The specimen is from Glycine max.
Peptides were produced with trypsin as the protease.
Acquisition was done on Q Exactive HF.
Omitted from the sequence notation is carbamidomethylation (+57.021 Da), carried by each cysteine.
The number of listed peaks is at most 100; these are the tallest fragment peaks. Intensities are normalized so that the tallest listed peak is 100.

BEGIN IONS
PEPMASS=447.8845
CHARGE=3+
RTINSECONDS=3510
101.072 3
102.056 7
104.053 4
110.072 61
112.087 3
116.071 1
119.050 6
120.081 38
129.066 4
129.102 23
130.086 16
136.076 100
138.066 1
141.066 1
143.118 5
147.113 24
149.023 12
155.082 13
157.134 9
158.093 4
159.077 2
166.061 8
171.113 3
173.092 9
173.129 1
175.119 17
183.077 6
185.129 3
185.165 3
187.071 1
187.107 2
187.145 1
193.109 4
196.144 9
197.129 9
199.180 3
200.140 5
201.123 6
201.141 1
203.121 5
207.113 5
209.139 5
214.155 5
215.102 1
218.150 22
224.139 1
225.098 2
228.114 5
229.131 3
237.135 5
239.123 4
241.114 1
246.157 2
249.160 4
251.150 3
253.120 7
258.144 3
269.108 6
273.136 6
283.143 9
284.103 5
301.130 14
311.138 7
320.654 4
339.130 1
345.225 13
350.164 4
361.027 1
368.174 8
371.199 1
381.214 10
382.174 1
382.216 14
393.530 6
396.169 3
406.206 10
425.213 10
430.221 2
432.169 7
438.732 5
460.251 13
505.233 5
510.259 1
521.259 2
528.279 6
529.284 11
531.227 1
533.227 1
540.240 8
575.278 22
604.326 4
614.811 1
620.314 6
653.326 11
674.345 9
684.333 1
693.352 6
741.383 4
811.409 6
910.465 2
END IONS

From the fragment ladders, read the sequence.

The neutral mass is 1340.632 Da for the 3+ precursor at m/z 447.8845.

y series | from C-terminus | start H2O + H+ (19.018):
y1 175.119: +156.101 = R
y2 246.157: +71.038 = A
y3 345.225: +99.068 = V
y4 460.251: +115.026 = D
y5 575.278: +115.027 = D
y6 674.345: +99.067 = V
y7 811.409: +137.064 = H
y8 910.465: +99.056 = V
Interval from the last y ion to the full peptide (MH+): 431.17 = unidentified residues

From a start of one proton (1.007), the b ions read from the N-terminal end:
b2 301.130: +300.123 = perhaps H + Y, or N + W (order unknown)
b3 432.169: +131.039 = M

From these steps alone: {300.123}MVHVDDVAR.

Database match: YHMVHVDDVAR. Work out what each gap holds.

YH weighs 300.122, for the gap of 300.123.
Whole peptide: calculated 1340.630 Da, measured 1340.632.

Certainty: very strong, 99%
Annotation:
Imm-Y	136.08
Imm-H	110.07
y5	575.28
y1	175.12
b2	301.13
y4	460.25
y3	345.23
y7^2+	406.21
y6	674.35
int. HMV	368.17
b3	432.17
y10^3+	393.53
a2	273.14
y7	811.41
int. HMVH	505.23
y1-17	158.09
Imm-M	104.05
Imm-R-17	112.09
y2-17	229.13
y8	910.47
y2	246.16
y9^2+	521.26